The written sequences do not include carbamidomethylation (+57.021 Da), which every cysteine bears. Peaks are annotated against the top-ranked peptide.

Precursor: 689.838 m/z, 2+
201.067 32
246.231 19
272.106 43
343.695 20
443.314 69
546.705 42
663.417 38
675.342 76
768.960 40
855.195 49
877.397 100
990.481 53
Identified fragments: 675.342 y6, 877.397 y8 +SD, 990.481 y9 +L, 201.067 b2-H2O, 272.106 b3-H2O
Rank 1: MSAVLSDGTEVNR
P(correct): 0.90
Mods: none; Monoisotopic mass: 1377.6558 Da; Explained intensity: 52%; Cleavages seen: 3 of 12; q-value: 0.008; Protein: Phosphomannomutase/phosphoglucomutase (HMPREF9195_00748, A0AA87TFE5); Position in protein: 302-314; Precursor neutral mass: 1377.661 Da; Order not fixed by the main ion series: M1-V4, S6-D7, G8-R13

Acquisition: Conditions of this sample: material: cell pellet. The proteins had been digested by trypsin. Spectra from Q Exactive.